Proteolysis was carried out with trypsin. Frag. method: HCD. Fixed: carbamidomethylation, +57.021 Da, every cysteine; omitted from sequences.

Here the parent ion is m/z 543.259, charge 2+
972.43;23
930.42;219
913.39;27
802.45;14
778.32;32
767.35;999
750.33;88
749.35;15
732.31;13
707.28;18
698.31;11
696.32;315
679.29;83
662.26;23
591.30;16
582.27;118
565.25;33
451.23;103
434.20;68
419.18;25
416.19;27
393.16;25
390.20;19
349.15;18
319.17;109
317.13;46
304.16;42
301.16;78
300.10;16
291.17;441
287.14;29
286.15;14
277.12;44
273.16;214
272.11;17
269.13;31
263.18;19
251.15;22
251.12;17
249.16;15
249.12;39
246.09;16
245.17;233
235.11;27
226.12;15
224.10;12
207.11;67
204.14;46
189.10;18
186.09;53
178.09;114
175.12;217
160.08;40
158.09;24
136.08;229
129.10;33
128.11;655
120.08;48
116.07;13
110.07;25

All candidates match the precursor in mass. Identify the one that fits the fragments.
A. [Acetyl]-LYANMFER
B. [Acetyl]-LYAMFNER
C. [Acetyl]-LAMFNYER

(A)

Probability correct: 99%
Ion assignments: 120.08 [imm F] | 128.11 [a(1)] | 136.08 [imm Y] | 158.09 [y(1)-NH3] | 175.12 [y(1)] | 186.09 [int AN] | 207.11 [int YA-CO] | 235.11 [int YA] | 246.09 [int NM] | 249.12 [int FE-CO] | 277.12 [int FE] | 286.15 [y(2)-H2O] | 287.14 [y(2)-NH3] | 291.17 [a(2)] | 301.16 [b(2)-H2O] | 304.16 [y(2)] | 317.13 [int ANM] | 319.17 [b(2)] | 349.15 [int YAN] | 390.20 [b(3)] | 393.16 [int NMF] | 434.20 [y(3)-NH3] | 451.23 [y(3)] | 565.25 [y(4)-NH3] | 582.27 [y(4)] | 679.29 [y(5)-NH3] | 696.32 [y(5)] | 749.35 [y(6)-H2O] | 750.33 [y(6)-NH3] | 767.35 [y(6)] | 913.39 [y(7)-NH3] | 930.42 [y(7)]